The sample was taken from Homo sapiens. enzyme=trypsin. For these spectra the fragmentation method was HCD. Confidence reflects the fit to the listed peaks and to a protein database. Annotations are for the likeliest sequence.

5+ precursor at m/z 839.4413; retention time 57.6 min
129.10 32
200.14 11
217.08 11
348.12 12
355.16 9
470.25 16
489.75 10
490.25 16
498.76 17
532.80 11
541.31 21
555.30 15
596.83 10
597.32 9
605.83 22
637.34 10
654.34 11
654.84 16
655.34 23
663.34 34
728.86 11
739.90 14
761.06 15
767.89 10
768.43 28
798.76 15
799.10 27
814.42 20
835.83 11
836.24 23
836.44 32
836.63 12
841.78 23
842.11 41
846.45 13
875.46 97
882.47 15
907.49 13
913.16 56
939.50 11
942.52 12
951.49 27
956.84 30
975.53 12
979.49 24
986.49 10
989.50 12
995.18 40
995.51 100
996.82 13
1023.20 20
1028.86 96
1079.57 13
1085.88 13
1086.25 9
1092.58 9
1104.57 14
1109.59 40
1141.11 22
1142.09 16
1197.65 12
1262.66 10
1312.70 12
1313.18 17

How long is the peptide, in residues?
37 amino acid residues.

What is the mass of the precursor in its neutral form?
That works out to 4192.170 Da: (m/z − 1.00728) × 5.

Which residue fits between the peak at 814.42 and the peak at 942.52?
The gap comes to 128.10. The residue that fits is lysine (K), residue mass 128.09.

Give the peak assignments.
y1-H2O = 129.10, b2 = 200.14, internal-TD = 217.08, internal-TDM = 348.12, internal-PQE = 355.16, b9++ = 470.25, b10-H2O++ = 489.75, b10-NH3++ = 490.25, b10++ = 498.76, b11++ = 555.30, y9++ = 596.83, b12-NH3++ = 597.32, b12++ = 605.83, b6-H2O = 637.34, b13-H2O++ = 654.34, b13-NH3++ = 654.84, b6 = 655.34, b13++ = 663.34, b14++ = 728.86, y12++ = 739.90, y19+++ = 761.06, b7 = 768.43, y20+++ = 798.76, y20+++ iso1 = 799.10, y6 = 814.42, prec-H2O^5 = 835.83, y21+++ = 841.78, y21+++ iso1 = 842.11, y14++ = 846.45, y22+++ = 875.46, b8 = 882.47, y23+++ = 913.16, b9 = 939.50, y7 = 942.52, y24+++ = 956.84, b10-NH3 = 979.49, y25+++ = 995.18, y25+++ iso1 = 995.51, y26+++ = 1028.86, y8 = 1079.57, b11-NH3 = 1092.58, y29+++ = 1104.57, b11 = 1109.59, y19++ = 1141.11, y20++ = 1197.65, y22++ = 1312.70

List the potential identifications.
1) KAPQETLNGGITDMLTELANFEKNVSQAIHKYNAYRK [99%]

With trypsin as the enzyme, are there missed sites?
4, located after K1, K23, K31 and R36.

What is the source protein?
DNA polymerase beta (POLB, P06746), residues 5 to 41.

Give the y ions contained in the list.
y6, y7, y8, y9, y12, y14, y19, y20, y21, y22, y23, y24, y25, y26 and y29.